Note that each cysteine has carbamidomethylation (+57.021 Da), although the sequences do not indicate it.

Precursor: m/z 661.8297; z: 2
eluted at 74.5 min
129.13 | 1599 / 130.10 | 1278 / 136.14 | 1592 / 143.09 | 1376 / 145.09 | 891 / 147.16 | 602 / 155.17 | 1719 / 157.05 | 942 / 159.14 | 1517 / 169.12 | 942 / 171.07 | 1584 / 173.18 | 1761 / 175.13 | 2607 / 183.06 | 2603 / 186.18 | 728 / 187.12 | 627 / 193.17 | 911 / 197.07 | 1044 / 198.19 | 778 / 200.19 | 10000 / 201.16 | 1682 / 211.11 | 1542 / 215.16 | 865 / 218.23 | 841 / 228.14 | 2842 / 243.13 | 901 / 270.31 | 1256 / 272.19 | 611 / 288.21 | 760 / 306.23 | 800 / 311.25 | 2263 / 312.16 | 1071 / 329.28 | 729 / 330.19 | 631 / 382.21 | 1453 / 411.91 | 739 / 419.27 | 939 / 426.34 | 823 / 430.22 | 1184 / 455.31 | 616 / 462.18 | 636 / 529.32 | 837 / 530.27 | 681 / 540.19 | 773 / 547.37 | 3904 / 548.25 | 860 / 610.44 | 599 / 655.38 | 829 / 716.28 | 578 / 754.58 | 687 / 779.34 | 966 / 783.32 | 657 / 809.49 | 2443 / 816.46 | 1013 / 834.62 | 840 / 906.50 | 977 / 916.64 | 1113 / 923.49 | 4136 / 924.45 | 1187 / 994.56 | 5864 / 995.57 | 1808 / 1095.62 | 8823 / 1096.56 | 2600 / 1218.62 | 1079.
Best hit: NLTANFDQLMR
Confidence: 0.99
Modified residues: none
Calculated mass: 1321.6449 Da
Organism: Mycolicibacterium smegmatis
Measured neutral mass: 1321.645 Da
Stretches of unproven order: N1-L2, F6-D7
Annotation:
129.13 | 1599 none / 130.10 | 1278 none / 136.14 | 1592 none / 143.09 | 1376 none / 145.09 | 891 none / 147.16 | 602 none / 155.17 | 1719 none / 157.05 | 942 none / 159.14 | 1517 none / 169.12 | 942 none / 171.07 | 1584 none / 173.18 | 1761 none / 175.13 | 2607 y1 / 183.06 | 2603 none / 186.18 | 728 none / 187.12 | 627 none / 193.17 | 911 none / 197.07 | 1044 none / 198.19 | 778 none / 200.19 | 10000 a2 / 201.16 | 1682 none / 211.11 | 1542 b2-NH3 / 215.16 | 865 none / 218.23 | 841 none / 228.14 | 2842 b2 / 243.13 | 901 none / 270.31 | 1256 none / 272.19 | 611 none / 288.21 | 760 y2-H2O / 306.23 | 800 y2 / 311.25 | 2263 b3-H2O / 312.16 | 1071 none / 329.28 | 729 b3 / 330.19 | 631 none / 382.21 | 1453 b4-H2O / 411.91 | 739 none / 419.27 | 939 y3 / 426.34 | 823 none / 430.22 | 1184 none / 455.31 | 616 none / 462.18 | 636 y7^2 / 529.32 | 837 y4-H2O / 530.27 | 681 none / 540.19 | 773 none / 547.37 | 3904 y4 / 548.25 | 860 y4 13C / 610.44 | 599 none / 655.38 | 829 none / 716.28 | 578 none / 754.58 | 687 none / 779.34 | 966 none / 783.32 | 657 none / 809.49 | 2443 y6 / 816.46 | 1013 none / 834.62 | 840 none / 906.50 | 977 y7-NH3 / 916.64 | 1113 none / 923.49 | 4136 y7 / 924.45 | 1187 y7 13C / 994.56 | 5864 y8 / 995.57 | 1808 y8 13C / 1095.62 | 8823 y9 / 1096.56 | 2600 y9 13C / 1218.62 | 1079 none.

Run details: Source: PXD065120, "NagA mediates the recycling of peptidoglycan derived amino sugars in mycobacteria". The sample is from Mycolicibacterium smegmatis. The sample: material: whole cells; medium: Middlebrook 7H9; time: mid-exponential phase (OD600 0.8); genotype: wild type. Digestion enzyme: trypsin. The experiment used Orbitrap Fusion as its mass spectrometer. The fragment scans are low resolution (about ±0.5 m/z).